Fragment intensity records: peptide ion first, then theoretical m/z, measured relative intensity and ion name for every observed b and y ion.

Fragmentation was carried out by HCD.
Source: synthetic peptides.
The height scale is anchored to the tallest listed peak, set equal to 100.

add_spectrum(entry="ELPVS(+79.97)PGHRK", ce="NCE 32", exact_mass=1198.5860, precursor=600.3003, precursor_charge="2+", msms=[(147.113,20,"y1"),(243.134,15,"b2"),(303.214,9,"y2"),(340.187,6,"b3"),(381.176,7,"y6^2+"),(439.255,9,"b4"),(440.273,8,"y3"),(479.237,100,"y8^2+"),(497.294,9,"y4"),(535.779,5,"y9^2+"),(594.347,88,"y5"),(761.345,15,"y6"),(957.467,38,"y8")])

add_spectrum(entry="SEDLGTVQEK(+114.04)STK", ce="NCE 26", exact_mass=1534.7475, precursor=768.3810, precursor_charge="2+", msms=[(147.113,5,"y1"),(217.082,15,"b2"),(248.160,6,"y2"),(332.109,72,"b3"),(335.193,16,"y3"),(445.193,17,"b4"),(502.214,9,"b5"),(517.777,3,"y8^2+"),(546.288,6,"y9^2+"),(577.330,12,"y4"),(602.830,19,"y10^2+"),(603.262,7,"b6"),(660.344,35,"y11^2+"),(702.330,8,"b7"),(706.373,20,"y5"),(724.865,3,"y12^2+"),(830.389,2,"b8"),(834.432,53,"y6"),(933.500,37,"y7"),(959.432,3,"b9"),(1034.548,32,"y8"),(1091.569,100,"y9"),(1201.570,7,"b10"),(1204.653,9,"y10"),(1288.602,3,"b11"),(1319.680,14,"y11"),(1389.649,3,"b12")])

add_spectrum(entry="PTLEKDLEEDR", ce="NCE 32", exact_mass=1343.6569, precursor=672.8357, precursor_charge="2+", msms=[(175.119,50,"y1"),(199.108,58,"b2"),(290.146,38,"y2"),(312.192,17,"b3"),(419.188,21,"y3"),(441.234,28,"b4"),(452.722,23,"y7^2+"),(517.243,11,"y8^2+"),(548.231,21,"y4"),(569.329,7,"b5"),(573.786,41,"y9^2+"),(624.309,70,"y10^2+"),(661.315,66,"y5"),(684.356,9,"b6"),(776.342,100,"y6"),(797.440,3,"b7"),(904.437,84,"y7"),(926.483,4,"b8"),(1033.480,82,"y8"),(1055.526,5,"b9"),(1146.564,55,"y9"),(1170.552,6,"b10"),(1247.611,25,"y10")])

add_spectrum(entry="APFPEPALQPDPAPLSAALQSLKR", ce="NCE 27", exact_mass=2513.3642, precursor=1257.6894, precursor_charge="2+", msms=[(169.097,3,"b2"),(175.119,11,"y1"),(316.166,2,"b3"),(503.330,3,"y4"),(542.261,11,"b5"),(710.351,5,"b7"),(744.473,3,"y6"),(823.435,13,"b8"),(951.493,35,"b9"),(987.063,45,"y19^2+"),(1100.110,58,"y21^2+"),(1163.573,68,"b11"),(1173.644,31,"y22^2+"),(1183.716,7,"y11"),(1222.171,12,"y23^2+"),(1351.806,100,"y13"),(1563.885,45,"y15"),(1691.944,10,"y16"),(1805.028,6,"y17"),(1973.118,6,"y19")])

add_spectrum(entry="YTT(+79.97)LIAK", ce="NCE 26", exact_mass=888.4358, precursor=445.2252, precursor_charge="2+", msms=[(147.113,60,"y1"),(218.150,92,"y2"),(222.663,2,"y4^2+"),(265.118,61,"b2"),(331.234,48,"y3"),(363.694,10,"y6^2+"),(444.318,55,"y4"),(446.132,22,"b3"),(559.216,13,"b4"),(625.332,42,"y5"),(672.300,7,"b5"),(726.380,100,"y6")])